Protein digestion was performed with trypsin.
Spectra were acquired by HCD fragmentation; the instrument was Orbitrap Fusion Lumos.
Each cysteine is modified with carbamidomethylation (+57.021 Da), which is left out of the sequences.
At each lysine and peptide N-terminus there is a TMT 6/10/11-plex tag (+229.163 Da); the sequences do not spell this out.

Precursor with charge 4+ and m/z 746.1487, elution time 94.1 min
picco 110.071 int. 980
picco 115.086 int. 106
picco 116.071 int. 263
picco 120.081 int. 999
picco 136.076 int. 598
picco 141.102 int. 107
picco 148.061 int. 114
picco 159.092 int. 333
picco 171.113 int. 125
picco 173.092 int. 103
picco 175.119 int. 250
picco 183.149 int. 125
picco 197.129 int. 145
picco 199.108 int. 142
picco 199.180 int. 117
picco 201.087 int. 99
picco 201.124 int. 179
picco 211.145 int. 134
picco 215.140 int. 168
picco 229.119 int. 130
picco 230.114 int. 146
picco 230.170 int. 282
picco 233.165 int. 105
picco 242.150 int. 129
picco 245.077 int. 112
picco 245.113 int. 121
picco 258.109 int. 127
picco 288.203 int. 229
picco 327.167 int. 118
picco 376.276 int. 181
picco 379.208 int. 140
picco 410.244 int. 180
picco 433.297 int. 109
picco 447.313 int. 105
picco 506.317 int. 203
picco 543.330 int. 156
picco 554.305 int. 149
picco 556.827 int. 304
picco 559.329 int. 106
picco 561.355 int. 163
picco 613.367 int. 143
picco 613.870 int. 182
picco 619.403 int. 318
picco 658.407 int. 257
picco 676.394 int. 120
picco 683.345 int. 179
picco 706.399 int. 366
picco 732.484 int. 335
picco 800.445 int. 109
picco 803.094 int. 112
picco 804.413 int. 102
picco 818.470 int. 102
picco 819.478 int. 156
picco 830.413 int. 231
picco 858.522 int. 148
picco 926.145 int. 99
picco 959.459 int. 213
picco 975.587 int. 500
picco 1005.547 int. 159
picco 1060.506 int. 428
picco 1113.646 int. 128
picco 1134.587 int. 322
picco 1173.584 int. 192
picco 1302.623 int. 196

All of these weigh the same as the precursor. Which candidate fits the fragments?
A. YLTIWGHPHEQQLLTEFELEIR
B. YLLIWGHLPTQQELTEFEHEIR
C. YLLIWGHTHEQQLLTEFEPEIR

Option B.

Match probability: 99%
Annotation:
ion	m/z
y1 +R	175.119
y2 +I	288.203
y4 +HE	554.305
y5 +E	683.345
y6 +F	830.413
y7 +E	959.459
y8 +T	1060.506
y9 +L	1173.584
y10 +E	1302.623
b2 +YL	506.317
b3 +L	619.403
b4 +I	732.484
b6 +WG	975.587
b7 2+ +H	556.827
b8 2+ +L	613.367
int(PT-CO)	171.113
int(LP-CO)	183.149
int(LT-H2O)	197.129
int(PT)	199.108
int(LP)	211.145
int(LT)	215.140
int(TQ)	230.114
int(QE)	258.109
int(PTQ)	327.167
Imm-H	110.071
Imm-F	120.081
Imm-Y	136.076
Imm-W	159.092
whole tag	230.170
b8 2+ isotope	613.870